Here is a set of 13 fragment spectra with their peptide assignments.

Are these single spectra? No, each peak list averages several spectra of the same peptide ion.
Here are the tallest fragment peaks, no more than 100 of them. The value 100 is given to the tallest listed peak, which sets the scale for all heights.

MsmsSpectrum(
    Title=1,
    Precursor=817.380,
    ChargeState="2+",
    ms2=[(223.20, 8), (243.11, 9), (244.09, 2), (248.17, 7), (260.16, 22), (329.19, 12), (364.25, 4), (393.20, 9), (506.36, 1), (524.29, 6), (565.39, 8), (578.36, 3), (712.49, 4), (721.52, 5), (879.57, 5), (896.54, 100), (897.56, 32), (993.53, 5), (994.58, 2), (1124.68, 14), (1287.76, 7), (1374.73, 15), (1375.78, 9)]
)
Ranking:
- VC(cam)SYLDPSEPTHTK (99%)
Share of listed intensity explained: 86%
Order taken from the database: V1-C2, L5-D6, P7-S8, E9-H12, T13-K14
Annotated peaks: b2-NH3 at 243.11; y2 at 248.17; b2 at 260.16; b3-H2O at 329.19; y5-H2O at 565.39; y6 at 712.49; y8-NH3 at 879.57; y8 at 896.54; y8+i at 897.56; y9-H2O at 993.53; y10 at 1124.68; y11 at 1287.76; y12 at 1374.73; y12+i at 1375.78

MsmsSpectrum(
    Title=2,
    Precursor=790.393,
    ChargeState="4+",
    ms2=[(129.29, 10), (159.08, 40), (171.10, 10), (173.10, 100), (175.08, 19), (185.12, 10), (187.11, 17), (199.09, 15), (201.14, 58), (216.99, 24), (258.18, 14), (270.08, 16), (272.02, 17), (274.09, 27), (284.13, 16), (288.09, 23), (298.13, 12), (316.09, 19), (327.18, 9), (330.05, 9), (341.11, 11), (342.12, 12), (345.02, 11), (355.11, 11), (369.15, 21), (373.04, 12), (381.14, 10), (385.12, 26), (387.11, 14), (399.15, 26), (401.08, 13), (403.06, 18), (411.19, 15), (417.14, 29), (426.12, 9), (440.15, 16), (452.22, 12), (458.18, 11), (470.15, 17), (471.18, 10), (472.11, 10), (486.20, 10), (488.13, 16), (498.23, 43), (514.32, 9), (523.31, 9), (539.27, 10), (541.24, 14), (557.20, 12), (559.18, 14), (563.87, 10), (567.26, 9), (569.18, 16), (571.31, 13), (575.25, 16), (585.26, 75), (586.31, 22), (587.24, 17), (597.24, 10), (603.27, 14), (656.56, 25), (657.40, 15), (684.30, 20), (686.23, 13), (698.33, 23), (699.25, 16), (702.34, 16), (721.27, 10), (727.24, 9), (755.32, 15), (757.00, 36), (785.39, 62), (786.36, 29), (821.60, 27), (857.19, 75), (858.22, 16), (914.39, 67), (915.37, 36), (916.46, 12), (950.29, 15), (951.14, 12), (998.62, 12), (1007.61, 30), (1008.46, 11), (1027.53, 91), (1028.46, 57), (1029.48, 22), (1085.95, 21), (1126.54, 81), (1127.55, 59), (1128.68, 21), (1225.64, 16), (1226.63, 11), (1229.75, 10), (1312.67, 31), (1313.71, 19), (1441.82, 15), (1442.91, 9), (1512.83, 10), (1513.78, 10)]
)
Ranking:
- SIDTWVASEGVDSVAEAESVVLESLSSHVR (99%)
Share of listed intensity explained: 65%
Order taken from the database: S1-I2, A7-V11, S13-V14
Annotated peaks: imm. W at 159.08; a2 at 173.10; y1 at 175.08; b2 at 201.14; y2 at 274.09; a3 at 288.09; b3-H2O at 298.13; b3 at 316.09; b4-H2O at 399.15; y3 at 411.19; b4 at 417.14; y4 at 498.23; y9²⁺ at 514.32; y10²⁺ at 563.87; y5-H2O at 567.26; a5 at 575.25; y5 at 585.26; y5+i at 586.31; b5 at 603.27; b6-H2O at 684.30; y6 at 698.33; b6 at 702.34; b7-H2O at 755.32; y14²⁺ at 757.00; y7 at 785.39; y7+i at 786.36; y15²⁺ at 821.60; y16²⁺ at 857.19; y8 at 914.39; y8+i at 915.37; y18²⁺ at 950.29; y19²⁺ at 1007.61; y9 at 1027.53; y9+i at 1028.46; y10 at 1126.54; y10+i at 1127.55; y11 at 1225.64; y11+i at 1226.63; y12 at 1312.67; y12+i at 1313.71; y13 at 1441.82; y13+i at 1442.91; y14 at 1512.83; y14+i at 1513.78

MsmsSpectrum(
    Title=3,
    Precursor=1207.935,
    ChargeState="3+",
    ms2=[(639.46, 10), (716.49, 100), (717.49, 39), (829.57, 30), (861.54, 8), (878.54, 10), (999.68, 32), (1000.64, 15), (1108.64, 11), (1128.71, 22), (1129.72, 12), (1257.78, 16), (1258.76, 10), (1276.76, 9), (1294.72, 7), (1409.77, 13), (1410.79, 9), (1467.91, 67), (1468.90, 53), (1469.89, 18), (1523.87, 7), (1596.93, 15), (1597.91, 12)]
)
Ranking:
- VGGLHQNTATESVDITDTWEPLEEGLLPLETTR (90%)
Share of listed intensity explained: 92%
Order taken from the database: V1-A9, T10-E11, S12-V13, I15-W19, P21-L22, G25-L26, P28-R33
Annotated peaks: y6 at 716.49; y6+i at 717.49; y7 at 829.57; b9 at 878.54; y9 at 999.68; y9+i at 1000.64; b11 at 1108.64; y10 at 1128.71; y10+i at 1129.72; y11 at 1257.78; y11+i at 1258.76; b13-H2O at 1276.76; b13 at 1294.72; b14 at 1409.77; b14+i at 1410.79; y13 at 1467.91; y13+i at 1468.90; y14 at 1596.93; y14+i at 1597.91

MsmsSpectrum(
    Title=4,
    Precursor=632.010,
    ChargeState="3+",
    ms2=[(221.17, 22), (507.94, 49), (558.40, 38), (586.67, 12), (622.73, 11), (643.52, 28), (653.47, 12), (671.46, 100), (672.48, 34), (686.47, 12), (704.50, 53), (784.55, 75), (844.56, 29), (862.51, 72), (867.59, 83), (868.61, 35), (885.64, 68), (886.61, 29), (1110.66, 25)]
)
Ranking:
- RGATATLITFASAASATQR (90%)
Share of listed intensity explained: 96%
Order taken from the database: R1-T6, A11-S12, A13-R19
Annotated peaks: b10-H2O²⁺ at 507.94; b6 at 558.40; b13-H2O²⁺ or b13-NH3²⁺ at 622.73; a7 at 643.52; b7-H2O at 653.47; b7 at 671.46; b7+i at 672.48; y7-H2O at 686.47; y7 at 704.50; b8 at 784.55; y9-H2O at 844.56; y9 at 862.51; b9-H2O at 867.59; b9-H2O+i at 868.61; b9 at 885.64; b9+i at 886.61; y11 at 1110.66

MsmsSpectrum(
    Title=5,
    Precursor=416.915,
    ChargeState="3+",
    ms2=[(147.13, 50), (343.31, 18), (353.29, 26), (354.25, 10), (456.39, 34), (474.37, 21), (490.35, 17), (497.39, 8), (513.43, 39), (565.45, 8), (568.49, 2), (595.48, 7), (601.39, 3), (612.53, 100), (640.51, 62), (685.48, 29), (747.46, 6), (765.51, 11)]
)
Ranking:
- RLTLGVTPTYK (99%)
Share of listed intensity explained: 49%
Order taken from the database: R1-L4, G5-V6, T7-Y10
Annotated peaks: y1 at 147.13; a3 at 343.31; b3-H2O at 353.29; a4 at 456.39; y9²⁺ or y4-H2O at 490.35; b6 at 640.51; y7-H2O at 747.46; y7 at 765.51

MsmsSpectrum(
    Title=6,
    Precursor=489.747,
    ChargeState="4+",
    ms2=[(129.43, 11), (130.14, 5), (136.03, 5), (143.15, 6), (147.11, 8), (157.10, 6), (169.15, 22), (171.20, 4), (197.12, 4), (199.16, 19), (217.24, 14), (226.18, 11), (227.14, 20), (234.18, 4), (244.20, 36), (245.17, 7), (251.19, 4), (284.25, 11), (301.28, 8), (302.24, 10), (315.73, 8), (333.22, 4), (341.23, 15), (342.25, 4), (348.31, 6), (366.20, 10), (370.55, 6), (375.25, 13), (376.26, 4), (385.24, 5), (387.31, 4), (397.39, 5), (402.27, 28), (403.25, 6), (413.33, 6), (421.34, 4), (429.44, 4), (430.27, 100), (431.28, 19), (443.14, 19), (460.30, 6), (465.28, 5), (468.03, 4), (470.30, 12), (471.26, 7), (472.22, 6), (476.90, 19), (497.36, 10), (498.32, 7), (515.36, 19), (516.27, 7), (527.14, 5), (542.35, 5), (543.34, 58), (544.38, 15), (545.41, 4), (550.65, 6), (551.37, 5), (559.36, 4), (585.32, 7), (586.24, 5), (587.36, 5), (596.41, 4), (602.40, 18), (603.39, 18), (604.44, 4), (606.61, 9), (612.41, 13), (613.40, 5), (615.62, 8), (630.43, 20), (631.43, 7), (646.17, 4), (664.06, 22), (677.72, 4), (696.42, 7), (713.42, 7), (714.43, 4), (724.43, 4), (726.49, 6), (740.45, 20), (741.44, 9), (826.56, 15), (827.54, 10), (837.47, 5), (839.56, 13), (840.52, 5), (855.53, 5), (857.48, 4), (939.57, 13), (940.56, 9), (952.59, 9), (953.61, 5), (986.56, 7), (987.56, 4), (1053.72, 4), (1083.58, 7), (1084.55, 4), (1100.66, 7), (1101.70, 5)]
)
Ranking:
- RGSELSPENFVHLDMPK (99%)
Share of listed intensity explained: 56%
Order taken from the database: R1-S3, L13-D14
Annotated peaks: y1-NH3 at 130.14; y1 at 147.11; b2-NH3 at 197.12; y2-H2O at 226.18; y2 at 244.20; b3-NH3 at 284.25; b3 at 301.28; y5²⁺ at 302.24; y3 at 375.25; y3+i at 376.26; a4 at 402.27; b4 at 430.27; b4+i at 431.28; y11³⁺ at 443.14; b9-H2O²⁺ at 476.90; a5 at 515.36; b5 at 543.34; b5+i at 544.38; b10²⁺ at 559.36; y5-H2O at 585.32; a6 at 602.40; y5 at 603.39; y5+i at 604.44; b6-H2O at 612.41; y10²⁺ at 615.62; b6 at 630.43; b6+i at 631.43; y11²⁺ at 664.06; y6 at 740.45; y6+i at 741.44; y7 at 839.56; y7+i at 840.52; y8 at 986.56; y8+i at 987.56; y9 at 1100.66; y9+i at 1101.70

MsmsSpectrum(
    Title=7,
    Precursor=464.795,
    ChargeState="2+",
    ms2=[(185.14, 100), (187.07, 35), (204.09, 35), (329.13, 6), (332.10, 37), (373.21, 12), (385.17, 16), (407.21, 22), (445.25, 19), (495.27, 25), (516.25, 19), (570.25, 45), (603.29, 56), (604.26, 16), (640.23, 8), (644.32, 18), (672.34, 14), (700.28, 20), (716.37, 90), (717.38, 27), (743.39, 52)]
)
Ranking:
- VLLSALGQK (99%)
Share of listed intensity explained: 54%
Order taken from the database: V1-L2, G7-K9
Annotated peaks: a2 at 185.14; y3 at 332.10; y4 at 445.25; y5 at 516.25; y6 at 603.29; y6+i at 604.26; y7 at 716.37; y7+i at 717.38

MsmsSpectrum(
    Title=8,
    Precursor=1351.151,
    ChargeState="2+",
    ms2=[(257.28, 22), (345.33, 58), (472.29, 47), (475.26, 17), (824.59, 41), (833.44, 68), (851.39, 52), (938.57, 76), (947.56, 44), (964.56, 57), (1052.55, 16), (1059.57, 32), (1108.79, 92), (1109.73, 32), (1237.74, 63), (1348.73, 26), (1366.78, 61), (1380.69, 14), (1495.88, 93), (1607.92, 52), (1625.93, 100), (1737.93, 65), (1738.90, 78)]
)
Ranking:
- SGAGAGASEYLIEEEEGLNEHNVVVK (90%)
Share of listed intensity explained: 78%
Order taken from the database: S1-A7, S8-Y10, I12-E13, G17-L18, E20-V23, V24-K26
Annotated peaks: y3 at 345.33; b7 at 472.29; y7 at 824.59; b10-H2O at 833.44; b10 at 851.39; y8 at 938.57; b11 at 964.56; b12-H2O at 1059.57; y10 at 1108.79; y10+i at 1109.73; y11 at 1237.74; y12-H2O at 1348.73; y12 at 1366.78; y13 at 1495.88; y15 at 1737.93; y15+i at 1738.90

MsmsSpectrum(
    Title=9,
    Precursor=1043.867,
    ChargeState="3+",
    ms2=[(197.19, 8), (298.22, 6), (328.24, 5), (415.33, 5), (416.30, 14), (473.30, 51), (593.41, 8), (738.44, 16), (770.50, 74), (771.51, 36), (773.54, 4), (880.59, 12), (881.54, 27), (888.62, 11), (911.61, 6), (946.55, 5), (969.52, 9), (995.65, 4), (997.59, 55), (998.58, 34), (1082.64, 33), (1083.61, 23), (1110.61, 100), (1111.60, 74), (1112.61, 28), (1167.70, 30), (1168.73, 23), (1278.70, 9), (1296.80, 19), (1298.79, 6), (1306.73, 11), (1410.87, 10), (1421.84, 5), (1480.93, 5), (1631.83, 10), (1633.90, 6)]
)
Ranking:
- SRDYTNPYLPVNQTAIEGIVQPTVGPDGK (90%)
Share of listed intensity explained: 71%
Order taken from the database: S1-V11, N12-T14, A15-I16, G18-I19, V20-Q21, P22-V24, P26-K29
Annotated peaks: y7-H2O²⁺ at 328.24; y4 at 416.30; y5 at 473.30; y8 at 770.50; y8+i at 771.51; y9-H2O at 880.59; y9-NH3 at 881.54; a8 at 969.52; y10 at 997.59; y10+i at 998.58; a9 at 1082.64; b9 or y11 at 1110.61; y12 at 1167.70; y12+i at 1168.73; y13-H2O or a11 at 1278.70; y13 at 1296.80; b11 at 1306.73; y15 at 1480.93; b14-H2O at 1631.83

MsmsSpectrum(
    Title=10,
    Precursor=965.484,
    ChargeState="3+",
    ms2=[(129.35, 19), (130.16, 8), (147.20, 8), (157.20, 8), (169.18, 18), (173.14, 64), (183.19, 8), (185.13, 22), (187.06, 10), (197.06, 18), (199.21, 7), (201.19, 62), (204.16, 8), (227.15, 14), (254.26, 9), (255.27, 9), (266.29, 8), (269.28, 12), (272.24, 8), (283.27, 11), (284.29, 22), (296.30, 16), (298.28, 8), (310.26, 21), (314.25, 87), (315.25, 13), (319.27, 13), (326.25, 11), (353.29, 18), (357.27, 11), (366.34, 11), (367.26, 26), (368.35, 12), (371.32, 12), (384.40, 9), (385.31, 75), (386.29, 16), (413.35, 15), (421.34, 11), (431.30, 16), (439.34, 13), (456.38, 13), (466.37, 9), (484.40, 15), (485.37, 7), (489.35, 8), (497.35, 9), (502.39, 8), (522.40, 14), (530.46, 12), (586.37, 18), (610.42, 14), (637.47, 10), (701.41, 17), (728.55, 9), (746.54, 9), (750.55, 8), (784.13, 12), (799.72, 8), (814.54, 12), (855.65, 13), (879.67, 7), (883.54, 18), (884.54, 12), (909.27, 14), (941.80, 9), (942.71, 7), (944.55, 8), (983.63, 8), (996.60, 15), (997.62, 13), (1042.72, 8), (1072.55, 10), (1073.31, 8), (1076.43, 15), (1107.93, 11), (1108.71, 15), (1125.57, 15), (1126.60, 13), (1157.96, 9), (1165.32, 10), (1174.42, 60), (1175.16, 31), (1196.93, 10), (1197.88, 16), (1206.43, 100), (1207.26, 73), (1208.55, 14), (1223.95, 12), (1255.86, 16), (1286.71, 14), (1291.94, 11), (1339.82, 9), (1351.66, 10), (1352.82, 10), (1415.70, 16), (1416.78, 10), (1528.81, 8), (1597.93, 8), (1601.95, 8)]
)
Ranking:
- SLLAVPVSFVSEHIETLEEIDM(ox)EYK (99%)
Share of listed intensity explained: 42%
Order taken from the database: S1-L2, P6-V7, S8-V10, S11-H13
Annotated peaks: y1 at 147.20; a2 at 173.14; b2-H2O at 183.19; b2 at 201.19; b3-H2O at 296.30; y2 at 310.26; b3 at 314.25; a4 at 357.27; b4-H2O at 367.26; b4 at 385.31; b4+i at 386.29; y3 at 439.34; a5 at 456.38; b5-H2O at 466.37; b5 at 484.40; y4 at 586.37; y5 at 701.41; y6 at 814.54; b16²⁺ at 855.65; y15²⁺ at 941.80; y8 at 1072.55; y18²⁺ at 1107.93; y20²⁺ at 1206.43; y21²⁺ at 1255.86; y10 at 1286.71; y11 at 1415.70; y11+i at 1416.78; y12 at 1528.81

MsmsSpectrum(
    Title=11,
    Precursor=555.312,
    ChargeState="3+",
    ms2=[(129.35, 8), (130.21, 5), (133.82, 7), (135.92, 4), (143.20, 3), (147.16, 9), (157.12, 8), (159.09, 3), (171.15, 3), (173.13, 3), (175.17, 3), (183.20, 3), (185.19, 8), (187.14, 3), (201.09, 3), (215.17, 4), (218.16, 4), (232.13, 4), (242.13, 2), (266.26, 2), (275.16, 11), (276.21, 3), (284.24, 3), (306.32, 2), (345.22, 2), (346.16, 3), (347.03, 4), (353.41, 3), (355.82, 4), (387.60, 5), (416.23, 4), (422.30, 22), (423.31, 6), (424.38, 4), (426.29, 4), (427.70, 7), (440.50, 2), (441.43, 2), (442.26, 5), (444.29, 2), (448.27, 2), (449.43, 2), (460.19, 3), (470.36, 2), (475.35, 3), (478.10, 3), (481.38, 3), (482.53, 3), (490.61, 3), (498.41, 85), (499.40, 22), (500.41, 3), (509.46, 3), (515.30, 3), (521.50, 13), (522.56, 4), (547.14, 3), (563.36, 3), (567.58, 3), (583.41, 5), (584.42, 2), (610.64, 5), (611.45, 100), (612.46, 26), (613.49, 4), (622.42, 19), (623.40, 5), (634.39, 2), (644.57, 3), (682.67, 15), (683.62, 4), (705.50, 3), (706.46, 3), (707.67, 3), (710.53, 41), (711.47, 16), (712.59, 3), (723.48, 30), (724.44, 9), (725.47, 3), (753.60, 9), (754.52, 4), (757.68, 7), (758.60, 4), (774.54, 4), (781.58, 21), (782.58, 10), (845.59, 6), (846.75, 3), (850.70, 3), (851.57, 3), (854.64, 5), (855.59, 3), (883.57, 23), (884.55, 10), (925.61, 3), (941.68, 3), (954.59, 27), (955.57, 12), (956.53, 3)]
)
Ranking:
- RLLDIVAC(cam)TTVFGAK (99%)
Share of listed intensity explained: 66%
Order taken from the database: R1-D4
Annotated peaks: y1 at 147.16; y2 at 218.16; y3 at 275.16; y4 at 422.30; y4+i at 423.31; b4-NH3 at 481.38; b4 at 498.41; b4+i at 499.40; y5 at 521.50; y5+i at 522.56; b5 at 611.45; b5+i at 612.46; y6 at 622.42; y6+i at 623.40; b6 at 710.53; b6+i at 711.47; y7 at 723.48; y7+i at 724.44; a7 at 753.60; b7 at 781.58; b7+i at 782.58; y8 at 883.57; y8+i at 884.55; b8 at 941.68; y9 at 954.59; y9+i at 955.57

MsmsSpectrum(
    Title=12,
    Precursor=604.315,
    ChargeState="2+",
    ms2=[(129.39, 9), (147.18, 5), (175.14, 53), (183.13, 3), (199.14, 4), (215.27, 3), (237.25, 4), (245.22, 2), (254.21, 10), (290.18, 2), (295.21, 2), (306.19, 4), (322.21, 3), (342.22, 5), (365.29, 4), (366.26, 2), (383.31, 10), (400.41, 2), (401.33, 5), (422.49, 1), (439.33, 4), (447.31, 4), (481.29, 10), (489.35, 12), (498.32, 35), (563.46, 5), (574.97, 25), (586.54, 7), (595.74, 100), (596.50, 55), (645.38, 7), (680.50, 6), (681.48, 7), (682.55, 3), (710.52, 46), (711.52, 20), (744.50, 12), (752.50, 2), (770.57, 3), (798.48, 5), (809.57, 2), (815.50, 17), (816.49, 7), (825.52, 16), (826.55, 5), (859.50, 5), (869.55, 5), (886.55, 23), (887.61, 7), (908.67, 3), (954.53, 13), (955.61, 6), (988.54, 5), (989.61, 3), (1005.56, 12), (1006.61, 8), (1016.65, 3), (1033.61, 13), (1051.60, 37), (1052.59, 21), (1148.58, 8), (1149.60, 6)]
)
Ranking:
- RPEDFVAAFR (99%)
Share of listed intensity explained: 71%
Order taken from the database: none
Annotated peaks: y1 at 175.14; b2-NH3 at 237.25; b2 at 254.21; y2 at 322.21; b3-H2O at 365.29; b3 at 383.31; y4-NH3 at 447.31; b4-NH3 at 481.29; b4 at 498.32; y5 at 563.46; p-H2O²⁺ at 595.74; b5 at 645.38; y6 at 710.52; y6+i at 711.52; b6 at 744.50; b7-NH3 at 798.48; b7 at 815.50; b7+i at 816.49; y7 at 825.52; y7+i at 826.55; b8-NH3 at 869.55; b8 at 886.55; b8+i at 887.61; y8 at 954.53; y8+i at 955.61; a9 at 1005.56; b9-NH3 at 1016.65; b9 at 1033.61; y9 at 1051.60; y9+i at 1052.59

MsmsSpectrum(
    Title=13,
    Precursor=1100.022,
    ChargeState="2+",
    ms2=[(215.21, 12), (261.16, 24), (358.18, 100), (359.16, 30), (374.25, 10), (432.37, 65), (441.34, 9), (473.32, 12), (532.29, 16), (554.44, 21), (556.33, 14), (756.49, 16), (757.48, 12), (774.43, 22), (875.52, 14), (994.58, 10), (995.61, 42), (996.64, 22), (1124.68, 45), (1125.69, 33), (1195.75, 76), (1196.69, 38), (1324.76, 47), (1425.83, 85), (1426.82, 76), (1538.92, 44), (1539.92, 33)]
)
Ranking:
- SSEPMELTEAETEYAVSVVK (90%)
Share of listed intensity explained: 73%
Order taken from the database: S1-M5, T12-V16, S17-K20
Annotated peaks: y4 at 432.37; b5 at 532.29; b7-H2O at 756.49; b7 at 774.43; b8 at 875.52; y9 at 995.61; y9+i at 996.64; y10 at 1124.68; y10+i at 1125.69; y11 at 1195.75; y11+i at 1196.69; y12 at 1324.76; y13 at 1425.83; y13+i at 1426.82; y14 at 1538.92; y14+i at 1539.92

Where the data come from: Sampled organism(s): Zea mays. Fragmentation was carried out by HCD. Fragment tolerance: 0.5 m/z.